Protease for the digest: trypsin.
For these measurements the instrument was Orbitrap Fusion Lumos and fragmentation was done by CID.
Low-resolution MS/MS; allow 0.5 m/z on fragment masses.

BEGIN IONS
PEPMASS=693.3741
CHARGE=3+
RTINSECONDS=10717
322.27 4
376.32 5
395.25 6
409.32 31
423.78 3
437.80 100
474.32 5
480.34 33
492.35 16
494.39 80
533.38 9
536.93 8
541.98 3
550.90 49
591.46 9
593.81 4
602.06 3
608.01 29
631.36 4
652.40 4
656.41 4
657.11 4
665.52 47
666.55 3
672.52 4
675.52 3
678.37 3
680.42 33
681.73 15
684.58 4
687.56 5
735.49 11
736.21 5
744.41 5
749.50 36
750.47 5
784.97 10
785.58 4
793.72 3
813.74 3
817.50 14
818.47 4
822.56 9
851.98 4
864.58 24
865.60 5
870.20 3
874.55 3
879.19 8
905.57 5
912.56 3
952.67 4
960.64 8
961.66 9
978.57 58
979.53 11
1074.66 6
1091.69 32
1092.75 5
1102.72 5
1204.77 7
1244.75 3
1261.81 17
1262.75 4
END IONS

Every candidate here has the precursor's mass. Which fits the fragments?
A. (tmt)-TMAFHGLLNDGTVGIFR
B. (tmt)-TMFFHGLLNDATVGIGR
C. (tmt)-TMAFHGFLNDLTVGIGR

Option A. b and y ion matches: 25 for A, 5 for B and 11 for C.

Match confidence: 99%
Peaks accounted for: 322.27 y2; 409.32 b5(2+); 437.80 b6(2+); 474.32 y4-H2O; 492.35 y4; 494.39 b7(2+); 533.38 b3; 550.90 b8(2+); 591.46 y5; 608.01 b9(2+); 631.36 y12(2+); 652.40 a4; 665.52 b10(2+); 675.52 y6-NH3; 680.42 b4; 735.49 b12-H2O(2+); 744.41 b12(2+); 749.50 y7; 750.47 y7 M+1; 784.97 b13-H2O(2+); 817.50 b5; 818.47 b5 M+1; 822.56 b14(2+); 864.58 y8; 879.19 b15(2+); 952.67 b16(2+); 978.57 y9; 979.53 y9 M+1; 1074.66 y10-NH3; 1091.69 y10; 1092.75 y10 M+1; 1204.77 y11; 1244.75 y12-NH3; 1261.81 y12; 1262.75 y12 M+1